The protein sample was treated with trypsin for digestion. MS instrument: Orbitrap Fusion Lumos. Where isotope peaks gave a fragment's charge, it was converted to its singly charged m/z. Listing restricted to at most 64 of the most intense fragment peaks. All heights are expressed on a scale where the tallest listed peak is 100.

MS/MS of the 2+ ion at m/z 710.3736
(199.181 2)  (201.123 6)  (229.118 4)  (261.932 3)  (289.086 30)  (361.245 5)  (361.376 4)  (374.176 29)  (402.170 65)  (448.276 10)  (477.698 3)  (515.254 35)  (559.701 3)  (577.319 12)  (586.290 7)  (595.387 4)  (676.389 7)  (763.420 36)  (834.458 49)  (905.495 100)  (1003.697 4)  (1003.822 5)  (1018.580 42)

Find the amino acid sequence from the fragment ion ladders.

The uncharged mass of the precursor at m/z 710.3736 (2+) is 1418.733 Da.

y ladder (C-terminus first), start = water + proton (19.018):
y? 361.245: +342.227 = an open gap
y? 448.276: +87.031 = S
y? 577.319: +129.043 = E
y? 676.389: +99.070 = V
y? 763.420: +87.031 = S
y? 834.458: +71.038 = A
y? 905.495: +71.037 = A
y? 1018.580: +113.085 = L/I
Remainder from the last y ion to MH+: 401.16 = an open gap

From a start of one proton (1.007), the b ions read from the N-terminal end:
b? 289.086: +288.079 = an open gap
b? 402.170: +113.084 = L/I
b? 515.254: +113.084 = L/I
b? 586.290: +71.036 = A

Putting the steps together: [288.079 Da]LLAASVES[342.227 Da]. This is not a full sequence. Mass does not tell L from I, so L stands for either.

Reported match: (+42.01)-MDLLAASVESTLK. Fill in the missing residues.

(+42.01)-MD accounts for the 288.079 gap (calc. 288.078).
TLK accounts for the 342.227 gap (calc. 342.227).
The whole peptide comes to 1418.733 Da, against 1418.733 measured.

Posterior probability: 99%
Interpreted peaks:
* 201.123 = internal DL-CO
* 229.118 = internal DL
* 289.086 = b2
* 361.245 = y3
* 374.176 = a3
* 402.170 = b3
* 448.276 = y4
* 515.254 = b4
* 577.319 = y5
* 586.290 = b5
* 676.389 = y6
* 763.420 = y7
* 834.458 = y8
* 905.495 = y9
* 1018.580 = y10